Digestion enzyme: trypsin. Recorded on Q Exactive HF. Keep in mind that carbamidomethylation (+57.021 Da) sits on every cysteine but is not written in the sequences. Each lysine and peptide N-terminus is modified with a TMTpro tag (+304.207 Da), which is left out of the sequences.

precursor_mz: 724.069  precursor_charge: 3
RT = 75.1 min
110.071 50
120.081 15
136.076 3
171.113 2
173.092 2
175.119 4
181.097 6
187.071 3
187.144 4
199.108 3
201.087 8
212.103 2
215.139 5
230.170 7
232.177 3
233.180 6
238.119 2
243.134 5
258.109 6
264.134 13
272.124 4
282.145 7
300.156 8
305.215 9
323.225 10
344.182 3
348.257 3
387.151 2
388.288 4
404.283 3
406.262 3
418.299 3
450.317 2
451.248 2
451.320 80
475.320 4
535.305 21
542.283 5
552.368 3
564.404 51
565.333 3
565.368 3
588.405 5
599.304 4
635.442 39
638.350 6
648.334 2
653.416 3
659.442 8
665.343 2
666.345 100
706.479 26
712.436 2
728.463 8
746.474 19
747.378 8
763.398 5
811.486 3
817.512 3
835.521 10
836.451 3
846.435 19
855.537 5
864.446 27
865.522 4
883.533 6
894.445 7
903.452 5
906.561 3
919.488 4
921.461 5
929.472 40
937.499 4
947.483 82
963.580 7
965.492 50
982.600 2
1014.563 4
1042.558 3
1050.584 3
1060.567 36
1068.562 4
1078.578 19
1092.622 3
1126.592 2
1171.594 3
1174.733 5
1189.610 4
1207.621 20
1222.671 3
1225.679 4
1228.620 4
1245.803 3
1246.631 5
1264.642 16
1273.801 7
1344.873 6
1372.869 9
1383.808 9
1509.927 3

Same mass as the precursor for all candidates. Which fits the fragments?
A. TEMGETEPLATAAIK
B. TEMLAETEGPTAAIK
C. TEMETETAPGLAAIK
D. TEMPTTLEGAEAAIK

Pick D, TEMPTTLEGAEAAIK.

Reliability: 0.99
Annotation:
int(PT-CO)	171.113
int(AE-CO)	173.092
int(PT-H2O)	181.097
int(EG)	187.071
int(TL-CO)	187.144
int(PT)	199.108
int(AE)	201.087
int(TL)	215.139
int(LE)	243.134
int(EGA)	258.109
int(AEA)	272.124
int(PTT-H2O)	282.145
int(PTT)	300.156
cleaved tag	305.215
int(TLE)	344.182
int(EGAE)	387.151
b1	406.262
y1	451.320
b2	535.305
int(PTTLE)	542.283
y2	564.404
int(PTTLEG)	599.304
y3	635.442
a3	638.350
b3-H2O	648.334
b3	666.345
y4	706.479
b4	763.398
y5-H2O	817.512
y5	835.521
a5	836.451
b5-H2O	846.435
b5	864.446
y6	906.561
a6	937.499
b6-H2O	947.483
y7	963.580
b6	965.492
a7	1050.584
b7-H2O	1060.567
b7	1078.578
y8	1092.622
b8-H2O	1189.610
b8	1207.621
b9-H2O	1246.631
b9	1264.642